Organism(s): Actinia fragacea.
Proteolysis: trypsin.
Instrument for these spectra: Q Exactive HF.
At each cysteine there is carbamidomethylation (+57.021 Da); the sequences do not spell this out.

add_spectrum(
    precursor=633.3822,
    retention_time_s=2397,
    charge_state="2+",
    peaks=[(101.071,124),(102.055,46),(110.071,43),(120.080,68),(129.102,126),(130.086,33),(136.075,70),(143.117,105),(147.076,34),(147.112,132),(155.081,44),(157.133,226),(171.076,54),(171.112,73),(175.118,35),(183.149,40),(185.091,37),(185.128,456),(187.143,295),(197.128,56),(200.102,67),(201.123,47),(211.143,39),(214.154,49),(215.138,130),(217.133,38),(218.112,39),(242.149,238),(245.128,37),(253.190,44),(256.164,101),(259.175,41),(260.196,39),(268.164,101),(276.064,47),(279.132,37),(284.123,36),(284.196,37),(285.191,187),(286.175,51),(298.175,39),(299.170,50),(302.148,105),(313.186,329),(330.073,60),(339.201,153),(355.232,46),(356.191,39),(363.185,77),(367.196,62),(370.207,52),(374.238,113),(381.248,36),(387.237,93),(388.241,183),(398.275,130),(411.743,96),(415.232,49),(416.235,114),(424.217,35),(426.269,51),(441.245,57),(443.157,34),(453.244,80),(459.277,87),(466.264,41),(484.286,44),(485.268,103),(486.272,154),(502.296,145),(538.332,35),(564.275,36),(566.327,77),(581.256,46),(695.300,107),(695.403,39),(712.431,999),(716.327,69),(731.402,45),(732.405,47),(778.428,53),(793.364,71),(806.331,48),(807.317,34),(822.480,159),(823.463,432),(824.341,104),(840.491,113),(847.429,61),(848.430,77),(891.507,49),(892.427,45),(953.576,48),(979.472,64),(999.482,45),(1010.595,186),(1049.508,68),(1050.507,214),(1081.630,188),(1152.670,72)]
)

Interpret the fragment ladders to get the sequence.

The precursor at m/z 633.3822 with charge 2+ has a neutral mass of 1264.750 Da.

We read the y series from the C-terminus, starting from water plus a proton (19.018):
y1 147.112: +128.094 = K
y2 260.196: +113.084 = L/I
y3 374.238: +114.042 = N
y4 502.296: +128.058 = Q
y6 712.431: +210.135 = perhaps L/I + P (order unknown)
y7 840.491: +128.060 = Q
y8 953.576: +113.085 = L/I
y9 1010.595: +57.019 = G
y10 1081.630: +71.035 = A
y11 1152.670: +71.040 = A
MH+ exceeds the last y ion by 113.09, corresponding to L/I

b ions: N-terminus first, starting mass one proton (1.007):
b2 185.128: +184.121 = perhaps A + L/I (order unknown)
b3 256.164: +71.036 = A
b4 313.186: +57.022 = G
b5 426.269: +113.083 = L/I

The steps fix LAAGLQ<gap 210.135>QNLK, where a mass stands for residues that they leave open. Each L may be isoleucine.

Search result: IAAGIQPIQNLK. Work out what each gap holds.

PI weighs 210.137, for the gap of 210.135.
Calculated mass 1264.750 Da; observed 1264.750 Da.

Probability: 0.99
Ion assignments: y1 (147.112) | y2 (260.196) | y3 (374.238) | y4 (502.296) | y6 (712.431) | y7 (840.491) | y8 (953.576) | y9 (1010.595) | y10 (1081.630) | y11 (1152.670) | b2 (185.128) | b3 (256.164) | b4 (313.186) | b5 (426.269) | y1-H2O (129.102) | y1-NH3 (130.086) | y4-H2O (484.286) | y4-NH3 (485.268) | y6-NH3 (695.403) | y7-NH3 (823.463) | a2 (157.133) | a4 (285.191) | a5 (398.275) | internal AAG (200.102) | internal AGI (242.149) | internal GIQ (299.170) | internal IQP (339.201) | internal IQN (356.191) | internal AGIQ (370.207) | internal PIQN (453.244) | internal PIQNL (566.327) | imm. Q (101.071)